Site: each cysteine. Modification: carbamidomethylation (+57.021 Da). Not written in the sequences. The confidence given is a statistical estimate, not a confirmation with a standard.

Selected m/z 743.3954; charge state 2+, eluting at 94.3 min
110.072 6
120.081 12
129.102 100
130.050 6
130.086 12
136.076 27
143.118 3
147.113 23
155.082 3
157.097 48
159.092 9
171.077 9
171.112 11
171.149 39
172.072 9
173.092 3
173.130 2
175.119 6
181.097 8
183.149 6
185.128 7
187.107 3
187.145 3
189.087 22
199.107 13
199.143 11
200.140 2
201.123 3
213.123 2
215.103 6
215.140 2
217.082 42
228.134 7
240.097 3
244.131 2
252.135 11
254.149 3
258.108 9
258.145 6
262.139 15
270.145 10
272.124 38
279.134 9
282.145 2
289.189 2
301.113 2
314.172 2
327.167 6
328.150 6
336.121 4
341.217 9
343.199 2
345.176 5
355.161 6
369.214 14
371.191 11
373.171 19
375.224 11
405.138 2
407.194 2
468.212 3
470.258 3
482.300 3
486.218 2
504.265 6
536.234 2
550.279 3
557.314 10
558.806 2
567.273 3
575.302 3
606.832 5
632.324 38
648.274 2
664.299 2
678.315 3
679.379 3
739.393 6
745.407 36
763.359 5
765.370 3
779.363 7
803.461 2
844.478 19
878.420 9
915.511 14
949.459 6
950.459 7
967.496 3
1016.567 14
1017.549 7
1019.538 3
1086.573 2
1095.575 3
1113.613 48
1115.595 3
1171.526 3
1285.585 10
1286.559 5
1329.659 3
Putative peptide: GVDTPTAVLGAEIDK
Estimated probability: 99%
Modifications: none
Elemental formula: C64H108N16O24
Theoretical neutral mass: 1484.7722 Da
Mass error: +2.7 ppm
Intensity explained: 65%
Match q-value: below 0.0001
Stretches of unproven order: G1-V2
Marked peaks:
- y1, 147.113
- y2, 262.139
- y3, 375.224
- y4, 504.265
- y5, 575.302
- y6, 632.324
- y7, 745.407
- y8, 844.478
- y9, 915.511
- y10, 1016.567
- y11, 1113.613
- y11^2, 557.314
- b2, 157.097
- b3, 272.124
- b4, 373.171
- y1-NH3, 130.086
- b4-H2O, 355.161
- a2, 129.102
- a3, 244.131
- a4, 345.176
- internal-AV-CO, 143.118
- internal-TA-H2O, 155.082
- internal-AV, 171.112
- internal-TA, 173.092
- internal-TP-H2O, 181.097
- internal-VD-CO, 187.107
- internal-DT-CO, 189.087
- internal-TP, 199.107
- internal-VD, 215.103
- internal-DT, 217.082
- internal-GAE-H2O, 240.097
- internal-PTA-H2O, 252.135
- internal-GAE, 258.108
- internal-PTA, 270.145
- internal-AVLG, 341.217
- internal-PTAV, 369.214
- internal-PTAVL, 482.300
Probable second peptide in the scan: VVDGYSVVQEMEK, 2+, precursor 741.86. Ions: b2 199.143, b3 314.172, b4 371.191, y3 407.194, y4 536.234, y5 664.299, y8 949.459

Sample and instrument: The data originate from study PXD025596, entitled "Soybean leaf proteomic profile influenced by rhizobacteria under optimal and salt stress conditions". The sample was taken from Glycine max. Recorded for this sample: material: leaf; setting: growth chamber, vermiculite; time: 28 days after planting. Protein digestion was performed with trypsin. The data come from Q Exactive HF.